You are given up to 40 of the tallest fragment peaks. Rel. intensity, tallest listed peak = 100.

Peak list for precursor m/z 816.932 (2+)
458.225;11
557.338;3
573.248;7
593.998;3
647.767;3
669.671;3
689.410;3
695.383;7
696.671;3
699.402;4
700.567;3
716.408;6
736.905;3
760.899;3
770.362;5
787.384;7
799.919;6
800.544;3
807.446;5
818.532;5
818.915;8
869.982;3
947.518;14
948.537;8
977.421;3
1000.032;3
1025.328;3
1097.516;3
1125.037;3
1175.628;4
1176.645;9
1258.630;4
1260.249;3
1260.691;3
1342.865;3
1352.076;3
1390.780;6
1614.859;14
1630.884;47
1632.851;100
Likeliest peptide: NEK(hib)DLTFYYLIK
Probability: 90%
Alternative assignments: none in contention
Mods: hydroxyisobutyrylation on K3 | Explained intensity: 48% | Bonds covered: 7 of 11 | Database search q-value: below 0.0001 | Protein: Pregnancy zone protein (Pzp, Q61838) | Residues: 488-499 | Order taken from the database: N1-E2, Y9-K12
Marked peaks: 458.225 b(3), 573.248 b(4), 695.383 y(10)^2, 699.402 y(5), 770.362 b(6)-NH3, 787.384 b(6), 947.518 y(7), 1097.516 b(8), 1175.628 y(9), 1632.851 parent

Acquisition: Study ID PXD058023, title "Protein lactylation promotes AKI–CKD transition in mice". The sample derives from Mus musculus. The sample: material: kidney. The peptides come from proteins digested with trypsin. Recorded on timsTOF Pro. Where isotope peaks gave a fragment's charge, it was converted to its singly charged m/z.